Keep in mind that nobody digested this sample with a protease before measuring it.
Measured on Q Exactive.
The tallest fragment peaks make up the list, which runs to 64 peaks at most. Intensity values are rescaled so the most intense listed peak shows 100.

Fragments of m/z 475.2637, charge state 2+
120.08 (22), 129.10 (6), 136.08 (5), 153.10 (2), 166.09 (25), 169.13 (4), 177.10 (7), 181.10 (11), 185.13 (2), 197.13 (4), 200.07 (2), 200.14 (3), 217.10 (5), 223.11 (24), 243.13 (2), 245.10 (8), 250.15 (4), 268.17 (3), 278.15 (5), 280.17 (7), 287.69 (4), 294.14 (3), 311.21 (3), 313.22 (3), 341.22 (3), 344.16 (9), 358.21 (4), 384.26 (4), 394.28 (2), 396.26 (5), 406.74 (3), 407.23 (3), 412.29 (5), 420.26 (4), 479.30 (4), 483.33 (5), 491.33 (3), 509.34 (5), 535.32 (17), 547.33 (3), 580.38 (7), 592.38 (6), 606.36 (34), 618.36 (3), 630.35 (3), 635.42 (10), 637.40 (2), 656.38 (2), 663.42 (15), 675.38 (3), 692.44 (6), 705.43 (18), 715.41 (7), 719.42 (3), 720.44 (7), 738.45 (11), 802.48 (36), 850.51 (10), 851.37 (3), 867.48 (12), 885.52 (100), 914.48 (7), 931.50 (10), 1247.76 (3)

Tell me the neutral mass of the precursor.
Take the m/z, subtract 1.00728, multiply what remains by 2, and you get 948.513 Da.

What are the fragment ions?
* 166.09 = y1 +F
* 223.11 = y2 +G
* 294.14 = y3 +A
* 407.23 = y4 +L
* 535.32 = y5 +K
* 268.17 = y5++
* 606.36 = y6 +A
* 705.43 = y7 +V
* 802.48 = y8 +P
* 245.10 = b2 +M[Oxidation]P
* 344.16 = b3 +V
* 656.38 = b6 +AKL
* 181.10 = b2-CH4SO
* 280.17 = b3-CH4SO
* 479.30 = b5-CH4SO
* 592.38 = b6-CH4SO
* 663.42 = b7-CH4SO
* 720.44 = b8-CH4SO
* 217.10 = a2
* 313.22 = internal-AKL
* 384.26 = internal-AKLA
* 396.26 = internal-PVAK
* 412.29 = internal-VAKL
* 509.34 = internal-PVAKL
* 580.38 = internal-PVAKLA
* 120.08 = Imm-F

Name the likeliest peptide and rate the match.
1. M[Oxidation]PVAKLAGF (99%)